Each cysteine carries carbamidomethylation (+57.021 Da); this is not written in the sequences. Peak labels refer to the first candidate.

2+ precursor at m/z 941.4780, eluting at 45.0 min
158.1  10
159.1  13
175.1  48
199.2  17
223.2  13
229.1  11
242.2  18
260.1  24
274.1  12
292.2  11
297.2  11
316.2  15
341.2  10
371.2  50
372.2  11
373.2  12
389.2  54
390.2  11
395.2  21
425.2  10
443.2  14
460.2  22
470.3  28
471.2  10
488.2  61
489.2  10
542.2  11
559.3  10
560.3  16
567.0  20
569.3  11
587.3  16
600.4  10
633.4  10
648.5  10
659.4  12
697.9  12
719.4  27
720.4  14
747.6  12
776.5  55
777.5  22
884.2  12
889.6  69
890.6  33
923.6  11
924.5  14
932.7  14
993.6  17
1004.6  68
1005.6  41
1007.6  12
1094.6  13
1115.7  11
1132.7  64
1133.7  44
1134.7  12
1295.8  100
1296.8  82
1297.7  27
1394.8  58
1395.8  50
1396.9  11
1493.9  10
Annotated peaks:
175.1,y1+
395.2,y3+
719.4,y6+
776.5,y7+
889.6,y8+
1004.6,y9+
1132.7,y10+
567.0,y10++
1295.8,y11+
648.5,y11++
1394.8,y12+
697.9,y12++
1493.9,y13+
747.6,y13++
884.2,y16++
260.1,b3+
389.2,b4+
488.2,b5+
587.3,b6+
993.6,b9+
158.1,y1-NH3+
1115.7,y10-NH3+
242.2,b3-H2O+
371.2,b4-H2O+
470.3,b5-H2O+
569.3,b6-H2O+
460.2,a5+
559.3,a6+
932.7,p-H2O++
372.2,b4-H2O+ isotope
390.2,b4+ isotope
471.2,b5-H2O+ isotope
489.2,b5+ isotope
720.4,y6+ isotope
777.5,y7+ isotope
890.6,y8+ isotope
1005.6,y9+ isotope
1133.7,y10+ isotope
1296.8,y11+ isotope
1395.8,y12+ isotope
Sequence: DGSEVVYKDLGPQVGYR - almost certain, 99%
Calculated mass: 1880.9268 Da; Precursor mass error: +7.8 ppm; Intensity explained: 80%; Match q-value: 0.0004; Species: Trypanosoma brucei; Neutral mass: 1880.941 Da; Order taken from the database: G2-S3, P12-V14, G15-Y16

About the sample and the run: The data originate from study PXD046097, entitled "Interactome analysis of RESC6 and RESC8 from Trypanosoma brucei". The sample was sourced from Trypanosoma brucei. Sample details: strain: procyclic form 29-13; material: mitochondrial extract; extract: streptavidin pulldown of biotinylated proteins; genotype: parental (no TurboID). Protease: trypsin. Which instrument and fragmentation? Orbitrap Fusion Lumos and HCD. Expect fragment mass errors of up to 0.5 m/z.